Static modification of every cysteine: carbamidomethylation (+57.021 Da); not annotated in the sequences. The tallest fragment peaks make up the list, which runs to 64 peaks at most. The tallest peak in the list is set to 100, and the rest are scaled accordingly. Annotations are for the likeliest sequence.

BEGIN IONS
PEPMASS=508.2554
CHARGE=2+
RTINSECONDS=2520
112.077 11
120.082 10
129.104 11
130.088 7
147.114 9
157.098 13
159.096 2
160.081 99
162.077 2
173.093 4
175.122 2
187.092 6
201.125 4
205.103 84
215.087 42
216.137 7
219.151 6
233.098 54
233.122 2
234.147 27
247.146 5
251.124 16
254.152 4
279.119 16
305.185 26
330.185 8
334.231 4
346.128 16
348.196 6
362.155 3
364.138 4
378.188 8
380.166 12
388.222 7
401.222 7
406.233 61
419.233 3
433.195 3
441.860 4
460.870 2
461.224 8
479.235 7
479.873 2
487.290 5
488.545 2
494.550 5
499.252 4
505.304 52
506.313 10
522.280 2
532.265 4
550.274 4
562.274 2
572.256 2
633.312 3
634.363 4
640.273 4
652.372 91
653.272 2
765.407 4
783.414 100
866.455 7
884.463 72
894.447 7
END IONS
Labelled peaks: 783.414 y7 | 652.372 y6 | 205.103 a2 | 884.463 y8 | 406.233 y4 | 233.098 b2 | 505.304 y5 | 215.087 b2-H2O | 234.147 y2 | 305.185 y3 | 279.119 int MF | 346.128 b3-H2O | 251.124 int MF-CO | 380.166 int TMF | 129.104 y1-H2O | 120.082 immonium F | 147.114 y1 | 330.185 int FVT-H2O | 378.188 int MFV | 479.235 int TMFV | 216.137 y2-H2O | 130.088 y1-NH3 | 866.455 y8-H2O | 388.222 y4-H2O | 348.196 int FVT | 219.151 int FV-CO | 247.146 int FV | 487.290 y5-H2O | 201.125 int VT | 499.252 prec-H2O++ | 765.407 y7-H2O | 634.363 y6-H2O | 364.138 b3 | 173.093 int TA | 419.233 int FVTA | 362.155 int TMF-H2O
Peptide call: MTMFVTASK (confidence 99%)
Calculated monoisotopic mass: 1014.4878 Da
Intensity explained: 79%
Cleavages seen: 8 of 8
Protein match: Eukaryotic translation initiation factor 3 subunit I (EIF3I, Q13347)
Residues: 200-208

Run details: The sample was prepared from Homo sapiens. Fragmentation was done with HCD.